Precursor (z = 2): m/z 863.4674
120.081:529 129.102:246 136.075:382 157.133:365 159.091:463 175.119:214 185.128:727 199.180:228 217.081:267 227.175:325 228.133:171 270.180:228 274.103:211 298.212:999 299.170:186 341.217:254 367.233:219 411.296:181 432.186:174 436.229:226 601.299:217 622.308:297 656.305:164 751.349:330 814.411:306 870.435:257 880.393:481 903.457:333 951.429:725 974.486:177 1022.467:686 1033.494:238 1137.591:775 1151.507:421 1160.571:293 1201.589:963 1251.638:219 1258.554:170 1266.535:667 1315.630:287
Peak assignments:
| m/z | ion |
|---|---|
| 120.08 | imm. F |
| 129.10 | y1-H2O |
| 136.08 | imm. Y |
| 157.13 | a2 |
| 185.13 | b2 |
| 298.21 | b3 |
| 341.22 | int ILN |
| 411.30 | b4 |
| 601.30 | y10 2+ |
| 656.31 | y5 |
| 870.44 | y7 |
| 1033.49 | y8 |
| 1137.59 | y10-CH4SO |
| 1201.59 | y10 |
| 1251.64 | y11-CH4SO |
| 1315.63 | y11 |
Peptide: AIILNPAYTLM[Oxidation]FQSK [99%]
Modified residues: oxidation on M11
Formula: C80H128N18O22S
Bonds covered: 7 of 14
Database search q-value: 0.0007
Neutral mass: 1724.920 Da

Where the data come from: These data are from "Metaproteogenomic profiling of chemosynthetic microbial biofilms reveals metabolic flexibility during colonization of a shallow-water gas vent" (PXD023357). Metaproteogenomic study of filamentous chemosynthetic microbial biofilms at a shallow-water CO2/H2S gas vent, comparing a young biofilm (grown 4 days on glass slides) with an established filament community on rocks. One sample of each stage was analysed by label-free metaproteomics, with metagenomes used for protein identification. Experimental condition: organism: microbial mat metagenome (Epsilon- and Gammaproteobacteria); material: filamentous microbial biofilm; setting: shallow-water marine gas vent, about 3 m depth; extract: total protein, Laemmli buffer and urea, in-gel trypsin digest; method: label-free nanoLC-MS/MS, C18, Q Exactive HF, data-dependent acquisition. Digestion enzyme: trypsin.